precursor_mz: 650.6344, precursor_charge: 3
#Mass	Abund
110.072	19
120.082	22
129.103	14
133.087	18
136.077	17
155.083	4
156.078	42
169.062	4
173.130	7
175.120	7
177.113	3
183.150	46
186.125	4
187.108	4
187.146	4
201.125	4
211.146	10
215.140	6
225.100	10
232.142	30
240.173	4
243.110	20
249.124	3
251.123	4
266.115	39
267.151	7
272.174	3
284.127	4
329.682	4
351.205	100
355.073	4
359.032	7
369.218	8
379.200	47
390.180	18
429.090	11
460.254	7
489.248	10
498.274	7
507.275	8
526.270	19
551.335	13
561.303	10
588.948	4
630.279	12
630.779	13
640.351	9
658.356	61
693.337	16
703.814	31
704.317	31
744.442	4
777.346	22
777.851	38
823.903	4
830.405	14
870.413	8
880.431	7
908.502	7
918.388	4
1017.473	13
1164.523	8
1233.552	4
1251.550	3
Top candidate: EGPIFFGDEQHGFVFSH (confidence 0.99)
Mass error: +3.6 ppm | Explained intensity: 45% | Protein match: Folliculin (FLCN, Q8NFG4) | Location: 138-154 | Order not fixed by the main ion series: E1-P3, G7-Q10, G12-F13
Fragment annotation: 110.072 = Imm-H; 120.082 = Imm-F; 156.078 = y1; 169.062 = b2-H2O; 225.100 = y2-H2O; 243.110 = y2; 266.115 = b3-H2O; 284.127 = b3; 379.200 = b4-H2O; 390.180 = y3; 489.248 = y4; 526.270 = b5-H2O; 630.279 = y11^2; 630.779 = y11^2 M+1; 693.337 = y6; 703.814 = y12^2; 704.317 = y12^2 M+1; 777.346 = y13^2; 777.851 = y13^2 M+1; 830.405 = y7

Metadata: The sample analysed here came from Homo sapiens. Fragmentation technique: HCD.